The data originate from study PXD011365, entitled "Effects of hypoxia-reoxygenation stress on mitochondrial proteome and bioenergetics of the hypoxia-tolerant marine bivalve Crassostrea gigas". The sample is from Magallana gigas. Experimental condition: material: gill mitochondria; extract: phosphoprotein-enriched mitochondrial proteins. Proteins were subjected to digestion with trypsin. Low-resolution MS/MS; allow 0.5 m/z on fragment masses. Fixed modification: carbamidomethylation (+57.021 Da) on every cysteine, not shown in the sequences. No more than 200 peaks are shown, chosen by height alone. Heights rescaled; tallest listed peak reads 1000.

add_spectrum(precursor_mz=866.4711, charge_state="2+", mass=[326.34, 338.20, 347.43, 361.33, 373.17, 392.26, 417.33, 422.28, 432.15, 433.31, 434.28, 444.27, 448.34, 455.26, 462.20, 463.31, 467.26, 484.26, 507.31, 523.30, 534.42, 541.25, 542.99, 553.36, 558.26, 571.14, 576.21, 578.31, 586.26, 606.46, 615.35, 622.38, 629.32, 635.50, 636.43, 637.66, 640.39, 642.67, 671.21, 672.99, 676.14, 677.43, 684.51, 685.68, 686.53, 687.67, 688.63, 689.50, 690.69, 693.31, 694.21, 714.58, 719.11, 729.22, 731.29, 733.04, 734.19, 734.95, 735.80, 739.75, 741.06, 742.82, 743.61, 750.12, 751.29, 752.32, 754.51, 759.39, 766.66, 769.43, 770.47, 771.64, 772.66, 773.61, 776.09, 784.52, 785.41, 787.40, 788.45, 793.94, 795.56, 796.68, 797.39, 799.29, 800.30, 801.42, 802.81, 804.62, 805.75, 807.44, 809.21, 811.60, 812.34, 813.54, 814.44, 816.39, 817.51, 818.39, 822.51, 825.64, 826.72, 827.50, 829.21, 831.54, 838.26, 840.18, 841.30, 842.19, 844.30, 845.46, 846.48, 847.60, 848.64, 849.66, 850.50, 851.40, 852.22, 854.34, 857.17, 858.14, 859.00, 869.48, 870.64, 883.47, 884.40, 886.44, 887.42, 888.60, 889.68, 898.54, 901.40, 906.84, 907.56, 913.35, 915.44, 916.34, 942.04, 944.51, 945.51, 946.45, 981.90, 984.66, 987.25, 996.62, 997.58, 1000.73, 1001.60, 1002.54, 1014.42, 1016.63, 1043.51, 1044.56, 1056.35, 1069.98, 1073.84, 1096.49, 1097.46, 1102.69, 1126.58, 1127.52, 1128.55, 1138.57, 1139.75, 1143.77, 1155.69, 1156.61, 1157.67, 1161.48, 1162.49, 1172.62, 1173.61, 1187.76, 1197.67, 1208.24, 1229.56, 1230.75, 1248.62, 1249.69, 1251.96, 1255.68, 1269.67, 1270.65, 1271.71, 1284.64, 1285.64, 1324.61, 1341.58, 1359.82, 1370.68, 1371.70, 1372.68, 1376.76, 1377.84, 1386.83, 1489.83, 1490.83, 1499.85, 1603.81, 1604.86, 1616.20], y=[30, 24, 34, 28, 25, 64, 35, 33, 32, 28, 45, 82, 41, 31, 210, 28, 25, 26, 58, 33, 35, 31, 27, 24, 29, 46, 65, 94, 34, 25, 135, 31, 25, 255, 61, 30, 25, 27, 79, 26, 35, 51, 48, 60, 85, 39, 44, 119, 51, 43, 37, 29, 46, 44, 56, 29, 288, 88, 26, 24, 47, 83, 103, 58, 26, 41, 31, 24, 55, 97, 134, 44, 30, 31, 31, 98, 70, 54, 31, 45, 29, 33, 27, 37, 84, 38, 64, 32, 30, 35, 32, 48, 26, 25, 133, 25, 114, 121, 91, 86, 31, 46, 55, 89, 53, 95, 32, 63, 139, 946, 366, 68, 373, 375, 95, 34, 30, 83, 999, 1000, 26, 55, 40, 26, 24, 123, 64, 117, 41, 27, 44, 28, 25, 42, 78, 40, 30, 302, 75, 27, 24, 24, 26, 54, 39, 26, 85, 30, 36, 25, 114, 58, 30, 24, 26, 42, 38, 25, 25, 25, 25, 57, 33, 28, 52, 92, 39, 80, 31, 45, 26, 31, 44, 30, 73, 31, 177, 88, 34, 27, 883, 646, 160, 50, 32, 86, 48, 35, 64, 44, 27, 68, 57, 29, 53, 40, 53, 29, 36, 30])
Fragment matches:
- 448.34: y4
- 689.50: y6 +LQ
- 817.51: y7 +Q
- 888.60: y8 +A
- 1001.60: y9 +L
- 1161.48: y10 +C
- 1248.62: y11 +S
- 1376.76: y12 +Q
- 1489.83: y13 +I
- 1603.81: y14 +N
- 484.26: b4
- 731.29: b6 +SC
- 844.30: b7 +L
- 915.44: b8 +A
- 1043.51: b9 +Q
- 1156.61: b10 +L
- 1284.64: b11 +Q
- 338.20: b3-H2O
- 467.26: b4-NH3
- 553.36: b5-H2O
- 1138.57: b10-H2O
- 857.17: precursor-H2O^2
- 690.69: y6 M+1
- 889.68: y8 M+1
- 916.34: b8 M+1
- 1002.54: y9 M+1
- 1044.56: b9 M+1
- 1139.75: b10-H2O M+1
- 1157.67: b10 M+1
- 1162.49: y10 M+1
- 1249.69: y11 M+1
- 1285.64: b11 M+1
- 1377.84: y12 M+1
- 1490.83: y13 M+1
- 1604.86: y14 M+1
Peptide candidates:
* KNIQSCLAQLQTLSK [99%]
Calculated mass: 1730.9349 Da
Mass error: -4.2 ppm
Explained intensity: 20%
Order not shown by the fragments: T12-K15